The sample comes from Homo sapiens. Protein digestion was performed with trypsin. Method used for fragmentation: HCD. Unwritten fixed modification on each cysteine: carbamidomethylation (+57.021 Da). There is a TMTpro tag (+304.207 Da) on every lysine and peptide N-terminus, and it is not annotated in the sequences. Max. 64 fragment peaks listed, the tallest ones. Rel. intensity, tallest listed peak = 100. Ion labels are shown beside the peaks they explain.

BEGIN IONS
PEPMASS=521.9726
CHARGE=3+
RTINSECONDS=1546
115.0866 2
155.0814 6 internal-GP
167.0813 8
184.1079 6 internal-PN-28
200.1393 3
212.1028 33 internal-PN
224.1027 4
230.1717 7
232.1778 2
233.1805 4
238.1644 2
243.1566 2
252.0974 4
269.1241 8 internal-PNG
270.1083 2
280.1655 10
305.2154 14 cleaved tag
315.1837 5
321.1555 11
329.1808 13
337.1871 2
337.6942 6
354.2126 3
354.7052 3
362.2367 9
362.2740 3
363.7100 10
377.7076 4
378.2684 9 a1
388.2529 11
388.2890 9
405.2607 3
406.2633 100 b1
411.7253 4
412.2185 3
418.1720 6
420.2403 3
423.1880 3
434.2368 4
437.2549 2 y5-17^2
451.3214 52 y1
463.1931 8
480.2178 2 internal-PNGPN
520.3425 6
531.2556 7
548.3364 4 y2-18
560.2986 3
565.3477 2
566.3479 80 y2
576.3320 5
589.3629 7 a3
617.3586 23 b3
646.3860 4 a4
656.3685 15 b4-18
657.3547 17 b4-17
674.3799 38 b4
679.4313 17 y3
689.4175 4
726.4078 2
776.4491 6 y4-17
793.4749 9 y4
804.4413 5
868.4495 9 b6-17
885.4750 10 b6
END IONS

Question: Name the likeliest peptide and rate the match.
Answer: TPNGPNIDK (secure)

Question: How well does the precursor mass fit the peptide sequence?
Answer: The calculated value is m/z 521.9711, and the resulting error is +2.9 ppm.

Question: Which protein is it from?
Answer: Heat shock protein 105 kDa (HSPH1, Q92598), residues 815 to 823.